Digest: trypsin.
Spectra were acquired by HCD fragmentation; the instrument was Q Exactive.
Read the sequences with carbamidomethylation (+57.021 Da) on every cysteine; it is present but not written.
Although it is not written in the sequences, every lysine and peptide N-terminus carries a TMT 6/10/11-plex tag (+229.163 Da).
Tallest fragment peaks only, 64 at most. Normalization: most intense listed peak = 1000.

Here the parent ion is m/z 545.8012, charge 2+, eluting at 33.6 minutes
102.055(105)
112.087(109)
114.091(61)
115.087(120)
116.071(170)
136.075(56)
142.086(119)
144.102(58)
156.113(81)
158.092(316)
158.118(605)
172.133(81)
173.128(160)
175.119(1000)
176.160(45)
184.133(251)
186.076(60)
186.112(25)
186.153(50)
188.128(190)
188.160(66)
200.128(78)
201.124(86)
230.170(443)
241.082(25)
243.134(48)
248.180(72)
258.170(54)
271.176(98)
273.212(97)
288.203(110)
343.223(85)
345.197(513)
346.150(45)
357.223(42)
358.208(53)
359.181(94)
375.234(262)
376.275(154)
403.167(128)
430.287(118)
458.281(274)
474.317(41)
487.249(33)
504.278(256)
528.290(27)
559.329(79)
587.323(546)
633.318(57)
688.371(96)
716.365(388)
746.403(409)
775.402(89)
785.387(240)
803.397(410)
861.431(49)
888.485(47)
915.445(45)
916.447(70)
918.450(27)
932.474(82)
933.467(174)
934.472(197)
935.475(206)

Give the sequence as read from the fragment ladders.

The 2+ precursor ion, m/z 545.8012, has neutral mass 1089.588 Da.

From a start of water plus a proton (19.018), the y ions read from the C-terminal end:
y1 175.119: +156.101 = R
y2 288.203: +113.084 = L/I
y3 375.234: +87.031 = S
y4 504.278: +129.044 = E
y5 633.318: +129.040 = E
y6 746.403: +113.085 = L/I
Subtract the last y ion from the whole peptide (MH+): 344.19 = D with the terminal +229.16

b fragments, read from the N-terminus, starting with one proton (1.007):
b1 345.197: +344.190 = D with the terminal +229.16
b2 458.281: +113.084 = L/I
b3 587.323: +129.042 = E
b4 716.365: +129.042 = E
b5 803.397: +87.032 = S
Subtract the last b ion from the whole peptide (MH+, less water): 269.19 = tentatively L/I + R, order unknown

The peptide DLEESIR is the match, with a theoretical mass of 1089.587 Da. The ladders do not distinguish L from I.

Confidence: very high
Peak identities: 102.055 [E immonium] | 112.087 [R-NH3 immonium] | 158.092 [y1-NH3] | 173.128 [int SI-CO] | 175.119 [y1] | 201.124 [int SI] | 230.170 [intact tag] | 243.134 [int LE] | 271.176 [y2-NH3] | 288.203 [y2] | 345.197 [b1] | 357.223 [y3-H2O] | 358.208 [y3-NH3] | 375.234 [y3] | 430.287 [a2] | 458.281 [b2] | 487.249 [y4-NH3] | 504.278 [y4] | 559.329 [a3] | 587.323 [b3] | 633.318 [y5] | 688.371 [a4] | 716.365 [b4] | 746.403 [y6] | 775.402 [a5] | 785.387 [b5-H2O] | 803.397 [b5]